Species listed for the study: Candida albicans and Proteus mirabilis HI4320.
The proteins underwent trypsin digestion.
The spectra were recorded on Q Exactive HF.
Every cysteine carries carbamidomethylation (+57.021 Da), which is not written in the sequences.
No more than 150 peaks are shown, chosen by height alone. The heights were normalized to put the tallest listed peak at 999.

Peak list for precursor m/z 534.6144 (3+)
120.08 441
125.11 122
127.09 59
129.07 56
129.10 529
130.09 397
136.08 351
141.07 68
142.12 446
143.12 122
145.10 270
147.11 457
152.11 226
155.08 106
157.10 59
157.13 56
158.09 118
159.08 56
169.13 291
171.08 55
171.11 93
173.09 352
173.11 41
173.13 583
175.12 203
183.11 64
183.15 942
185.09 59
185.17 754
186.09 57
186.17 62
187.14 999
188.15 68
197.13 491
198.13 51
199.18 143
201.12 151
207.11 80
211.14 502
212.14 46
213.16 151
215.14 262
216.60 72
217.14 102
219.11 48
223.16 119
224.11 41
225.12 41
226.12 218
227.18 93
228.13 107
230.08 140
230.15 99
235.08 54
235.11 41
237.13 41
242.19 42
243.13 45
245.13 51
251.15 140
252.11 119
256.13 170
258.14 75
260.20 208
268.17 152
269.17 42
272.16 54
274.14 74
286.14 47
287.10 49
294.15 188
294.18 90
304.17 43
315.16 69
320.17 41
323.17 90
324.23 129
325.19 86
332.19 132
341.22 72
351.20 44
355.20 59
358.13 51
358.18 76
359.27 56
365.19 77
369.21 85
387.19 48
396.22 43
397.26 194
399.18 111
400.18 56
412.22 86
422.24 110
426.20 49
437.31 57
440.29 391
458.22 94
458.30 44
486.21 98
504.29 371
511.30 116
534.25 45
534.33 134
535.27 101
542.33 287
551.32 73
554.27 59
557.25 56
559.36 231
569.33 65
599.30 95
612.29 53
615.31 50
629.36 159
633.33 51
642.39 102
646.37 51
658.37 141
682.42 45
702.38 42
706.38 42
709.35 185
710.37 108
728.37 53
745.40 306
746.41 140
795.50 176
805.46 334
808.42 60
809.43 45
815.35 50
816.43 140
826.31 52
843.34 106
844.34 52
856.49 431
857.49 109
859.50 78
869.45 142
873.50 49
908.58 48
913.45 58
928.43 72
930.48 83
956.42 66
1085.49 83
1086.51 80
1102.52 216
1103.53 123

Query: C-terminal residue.
Lysine [K].

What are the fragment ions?
y1 +K 147.11; y2 +I 260.20; y3 +H 397.26; y4 +N 511.30; y5 +F 658.37; y6 +S 745.40; y7 +A 816.43; y8 +N 930.48; y10 +GD 1102.52; b2 +LT 215.14; b14^2 728.37; y1-18 129.10; y1-17 130.09; y2-18 242.19; y8-17 913.45; y10-17 1085.49; y11-18^2 599.30; b2-18 197.13; b3-18 268.17; b4-18 369.21; a2 187.14; int. TAT-18 256.13; int. TIG 272.16; int. TAT 274.14; int. IGD 286.14; int. GDN 287.10; int. GDNA 358.13; int. NHI 365.19; int. TIGD 387.19; int. FNH 399.18; int. IGDN 400.18; int. SFNH 486.21; imm. F 120.08; a2 isotope 188.15; b2-18 isotope 198.13; b3-18 isotope 269.17; y6 isotope 746.41; y10 isotope 1103.53

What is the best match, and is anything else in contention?
LTATIGDNASFNHIK (prob. 0.99)